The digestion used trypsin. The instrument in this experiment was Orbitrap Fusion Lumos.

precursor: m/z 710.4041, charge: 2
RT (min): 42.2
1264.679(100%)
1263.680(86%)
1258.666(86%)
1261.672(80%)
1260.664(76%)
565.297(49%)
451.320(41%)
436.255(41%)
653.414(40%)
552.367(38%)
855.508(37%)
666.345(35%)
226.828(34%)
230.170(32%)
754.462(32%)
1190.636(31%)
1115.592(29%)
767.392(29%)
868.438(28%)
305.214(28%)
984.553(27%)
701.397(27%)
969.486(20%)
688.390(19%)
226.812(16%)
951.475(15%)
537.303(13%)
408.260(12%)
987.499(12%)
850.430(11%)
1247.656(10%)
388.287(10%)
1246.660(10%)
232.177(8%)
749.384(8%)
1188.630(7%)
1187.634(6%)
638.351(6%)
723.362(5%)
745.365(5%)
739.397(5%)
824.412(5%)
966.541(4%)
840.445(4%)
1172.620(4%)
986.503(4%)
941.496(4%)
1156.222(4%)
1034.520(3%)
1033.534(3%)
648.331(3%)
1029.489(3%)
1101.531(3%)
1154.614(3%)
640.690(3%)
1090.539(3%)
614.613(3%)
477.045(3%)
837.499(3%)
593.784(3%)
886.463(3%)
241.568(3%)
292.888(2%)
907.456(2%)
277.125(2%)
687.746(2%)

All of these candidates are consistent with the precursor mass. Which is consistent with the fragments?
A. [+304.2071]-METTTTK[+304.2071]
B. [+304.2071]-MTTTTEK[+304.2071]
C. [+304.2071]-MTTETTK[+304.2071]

A; [+304.2071]-METTTTK[+304.2071]. Looking at matched b and y ions, we get 12 for A, 8 for B and 10 for C.

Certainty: 99%
Fragment assignments:
- 451.320: y_1
- 552.367: y_2
- 653.414: y_3
- 754.462: y_4
- 855.508: y_5
- 984.553: y_6
- 436.255: b_1
- 565.297: b_2
- 666.345: b_3
- 767.392: b_4
- 868.438: b_5
- 969.486: b_6
- 837.499: y_5-H2O
- 966.541: y_6-H2O
- 648.331: b_3-H2O
- 749.384: b_4-H2O
- 850.430: b_5-H2O
- 951.475: b_6-H2O
- 408.260: a_1
- 537.303: a_2
- 638.351: a_3
- 739.397: a_4
- 840.445: a_5
- 941.496: a_6
- 701.397: prec-H2O++
- 305.214: tag ion